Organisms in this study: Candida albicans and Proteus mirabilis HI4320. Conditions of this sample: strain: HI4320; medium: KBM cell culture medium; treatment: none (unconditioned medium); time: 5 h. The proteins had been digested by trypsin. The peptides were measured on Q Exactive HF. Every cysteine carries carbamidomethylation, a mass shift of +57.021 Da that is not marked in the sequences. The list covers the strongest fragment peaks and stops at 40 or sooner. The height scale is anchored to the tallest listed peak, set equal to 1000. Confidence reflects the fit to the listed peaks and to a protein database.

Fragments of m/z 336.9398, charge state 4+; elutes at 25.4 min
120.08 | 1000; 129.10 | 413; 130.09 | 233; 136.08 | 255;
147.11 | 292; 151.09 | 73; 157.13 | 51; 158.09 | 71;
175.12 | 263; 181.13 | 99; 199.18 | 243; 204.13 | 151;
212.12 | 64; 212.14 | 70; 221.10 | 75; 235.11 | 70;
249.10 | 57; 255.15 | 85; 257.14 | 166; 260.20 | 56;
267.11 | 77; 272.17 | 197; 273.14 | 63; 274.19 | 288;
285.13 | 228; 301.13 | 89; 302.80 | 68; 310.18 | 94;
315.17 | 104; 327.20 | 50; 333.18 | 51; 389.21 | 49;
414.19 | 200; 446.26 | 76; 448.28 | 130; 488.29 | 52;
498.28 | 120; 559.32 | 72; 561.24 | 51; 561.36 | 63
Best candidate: KTPLQDFSRPR - high, 90%
Modified residues: none
Error: -0.7 ppm
Bond coverage: 4 of 10
Protein: DNA gyrase subunit A (gyrA, B4EZ29)
Residues: 658-668
Observed mass: 1343.730 Da
Identified fragments:
120.08 | 1000 immonium F; 129.10 | 413 ?; 130.09 | 233 ?; 136.08 | 255 ?;
147.11 | 292 ?; 151.09 | 73 ?; 157.13 | 51 ?; 158.09 | 71 y1-NH3;
175.12 | 263 y1; 181.13 | 99 ?; 199.18 | 243 ?; 204.13 | 151 ?;
212.12 | 64 ?; 212.14 | 70 b2-H2O; 221.10 | 75 ?; 235.11 | 70 ?;
249.10 | 57 ?; 255.15 | 85 y2-NH3; 257.14 | 166 ?; 260.20 | 56 ?;
267.11 | 77 ?; 272.17 | 197 y2; 273.14 | 63 ?; 274.19 | 288 ?;
285.13 | 228 ?; 301.13 | 89 ?; 302.80 | 68 ?; 310.18 | 94 b3-NH3;
315.17 | 104 ?; 327.20 | 50 b3; 333.18 | 51 ?; 389.21 | 49 y6^2+;
414.19 | 200 ?; 446.26 | 76 ?; 448.28 | 130 ?; 488.29 | 52 ?;
498.28 | 120 y4-NH3; 559.32 | 72 ?; 561.24 | 51 ?; 561.36 | 63 ?